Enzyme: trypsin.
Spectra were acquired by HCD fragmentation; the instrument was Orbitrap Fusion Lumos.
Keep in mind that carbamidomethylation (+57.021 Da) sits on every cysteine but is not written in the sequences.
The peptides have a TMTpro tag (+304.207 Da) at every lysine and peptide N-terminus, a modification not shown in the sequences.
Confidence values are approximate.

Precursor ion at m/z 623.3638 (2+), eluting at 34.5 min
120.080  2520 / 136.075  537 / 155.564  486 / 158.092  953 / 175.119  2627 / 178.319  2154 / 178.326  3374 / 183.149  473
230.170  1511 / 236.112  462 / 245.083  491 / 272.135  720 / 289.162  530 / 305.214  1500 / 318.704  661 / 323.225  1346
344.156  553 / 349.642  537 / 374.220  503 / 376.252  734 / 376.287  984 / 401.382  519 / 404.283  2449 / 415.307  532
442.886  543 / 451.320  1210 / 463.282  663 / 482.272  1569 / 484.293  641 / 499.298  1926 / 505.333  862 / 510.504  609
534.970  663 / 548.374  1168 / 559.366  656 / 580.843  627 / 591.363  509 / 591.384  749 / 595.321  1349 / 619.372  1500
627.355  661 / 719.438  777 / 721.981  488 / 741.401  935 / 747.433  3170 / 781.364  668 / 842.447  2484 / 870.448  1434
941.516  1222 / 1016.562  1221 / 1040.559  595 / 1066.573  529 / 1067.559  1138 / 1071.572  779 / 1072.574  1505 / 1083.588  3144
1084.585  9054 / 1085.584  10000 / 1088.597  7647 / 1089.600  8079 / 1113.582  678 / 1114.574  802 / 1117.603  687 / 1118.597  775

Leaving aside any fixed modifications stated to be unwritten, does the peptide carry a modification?
No, none.

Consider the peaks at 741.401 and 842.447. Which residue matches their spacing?
The difference is 101.046, which corresponds to threonine (T), residue mass 101.048.

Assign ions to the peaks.
- y1 +R, 175.119
- y3 +GG, 289.162
- y5 +PI, 499.298
- y6 +Q, 627.355
- y7 +N, 741.401
- y8 +T, 842.447
- b1 +V, 404.283
- b2 +T, 505.333
- b3 +N, 619.372
- b4 +Q, 747.433
- y1-NH3, 158.092
- y3-NH3, 272.135
- y5-NH3, 482.272
- a1, 376.287
- a3, 591.384
- a4, 719.438
- internal TNQ, 344.156
- whole tag, 305.214

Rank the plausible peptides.
VTNQPIGGR (confidence 99%)

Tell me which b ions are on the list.
b1, b2, b3 and b4.

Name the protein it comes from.
DNA-directed RNA polymerase I subunit RPA2 (POLR1B, Q9H9Y6), residues 1021 to 1029.